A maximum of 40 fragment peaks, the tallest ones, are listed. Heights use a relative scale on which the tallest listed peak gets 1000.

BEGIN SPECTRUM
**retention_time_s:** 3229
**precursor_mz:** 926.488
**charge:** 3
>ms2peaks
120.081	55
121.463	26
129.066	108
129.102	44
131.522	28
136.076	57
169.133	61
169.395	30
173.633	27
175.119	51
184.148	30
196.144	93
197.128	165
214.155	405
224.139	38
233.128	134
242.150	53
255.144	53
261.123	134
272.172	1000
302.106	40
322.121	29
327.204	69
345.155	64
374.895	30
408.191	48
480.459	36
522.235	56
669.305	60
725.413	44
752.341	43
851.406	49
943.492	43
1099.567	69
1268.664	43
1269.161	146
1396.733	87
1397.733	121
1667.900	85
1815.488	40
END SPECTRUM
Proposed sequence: QIPYFNFTVPTKLEGVDTNILDPR (90%)
Matched intensity: 71%
Bonds covered: 6 of 23
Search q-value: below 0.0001
Source protein: Phosphoenolpyruvate carboxykinase (ATP) (pckA, A0A2D3L7E1)
Position in protein: 471-494
Species: Prevotella intermedia
Residues the ladder does not order: Q1-I2, P3-V9, P10-E14, G15-V16, D17-D22
What each peak is:
immonium F 120.081
immonium Y 136.076
int(VP-CO) 169.133
y1 175.119
int(VP) 197.128
a2 214.155
b2-H2O 224.139
int(PY-CO) 233.128
b2 242.150
y2-NH3 255.144
int(PY) 261.123
y2 272.172
int(PTK) 327.204
int(PYF) 408.191
int(PYFN) 522.235
int(PYFNF) 669.305
y8 943.492
y10 1099.567
y22++ 1268.664
y15 1667.900

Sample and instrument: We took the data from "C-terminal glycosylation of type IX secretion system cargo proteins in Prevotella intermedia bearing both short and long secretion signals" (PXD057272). Sampled organism(s): Prevotella intermedia ATCC 25611 = DSM 20706. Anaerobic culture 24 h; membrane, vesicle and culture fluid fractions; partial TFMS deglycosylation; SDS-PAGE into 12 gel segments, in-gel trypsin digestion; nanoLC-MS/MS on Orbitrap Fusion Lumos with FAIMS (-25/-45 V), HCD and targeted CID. Conditions of this sample: strain: ATCC 25611; medium: brain-heart infusion and tryptic soy broth with hemin, vitamin K and cysteine; time: 24 h growth. The protease used was trypsin. The instrument was Orbitrap Fusion Lumos.